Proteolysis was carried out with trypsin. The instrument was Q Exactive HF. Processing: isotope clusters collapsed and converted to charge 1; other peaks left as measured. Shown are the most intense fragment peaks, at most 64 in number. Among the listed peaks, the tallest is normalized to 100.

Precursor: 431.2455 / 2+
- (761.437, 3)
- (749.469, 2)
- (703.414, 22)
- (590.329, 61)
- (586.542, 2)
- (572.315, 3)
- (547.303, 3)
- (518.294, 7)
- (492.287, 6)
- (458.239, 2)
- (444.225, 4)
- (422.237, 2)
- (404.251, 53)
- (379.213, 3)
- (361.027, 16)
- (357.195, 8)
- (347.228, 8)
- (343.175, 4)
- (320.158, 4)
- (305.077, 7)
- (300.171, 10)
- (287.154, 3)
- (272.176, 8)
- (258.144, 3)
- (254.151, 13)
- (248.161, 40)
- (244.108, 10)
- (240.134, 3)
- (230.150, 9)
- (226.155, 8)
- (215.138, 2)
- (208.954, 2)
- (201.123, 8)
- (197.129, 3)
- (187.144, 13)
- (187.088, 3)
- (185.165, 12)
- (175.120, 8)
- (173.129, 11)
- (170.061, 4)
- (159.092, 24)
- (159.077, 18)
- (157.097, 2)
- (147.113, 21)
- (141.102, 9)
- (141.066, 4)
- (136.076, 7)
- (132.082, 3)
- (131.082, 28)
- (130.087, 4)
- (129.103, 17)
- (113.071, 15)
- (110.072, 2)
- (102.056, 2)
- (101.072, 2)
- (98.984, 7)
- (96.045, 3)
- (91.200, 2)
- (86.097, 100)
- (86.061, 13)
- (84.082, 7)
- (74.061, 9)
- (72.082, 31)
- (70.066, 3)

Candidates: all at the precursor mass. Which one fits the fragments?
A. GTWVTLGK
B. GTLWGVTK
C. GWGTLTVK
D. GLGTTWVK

Answer: B
Totals of matched b and y ions: 4 for A, 8 for B, 3 for C and 1 for D.

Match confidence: 99%
Labelled peaks: imm V 72.082 | imm T 74.061 | imm K-17 84.082 | imm L/I 86.097 | y(1)-18 129.103 | y(1)-17 130.087 | a(2) 131.082 | b(2)-18 141.066 | y(1) 147.113 | internal-GV 157.097 | b(2) 159.077 | imm W 159.092 | internal-VT-28 173.129 | internal-TL-28 187.144 | internal-TL-18 197.129 | internal-VT 201.123 | internal-TL 215.138 | y(2)-18 230.150 | internal-GVT-18 240.134 | internal-WG 244.108 | y(2) 248.161 | b(3)-18 254.151 | internal-GVT 258.144 | internal-LW-28 272.176 | y(5)-17^2+ 287.154 | internal-LW 300.171 | internal-WGV 343.175 | y(3) 347.228 | internal-LWG 357.195 | y(4) 404.251 | prec-18^2+ 422.237 | internal-WGVT 444.225 | b(4) 458.239 | y(5)-18 572.315 | y(5) 590.329 | y(6) 703.414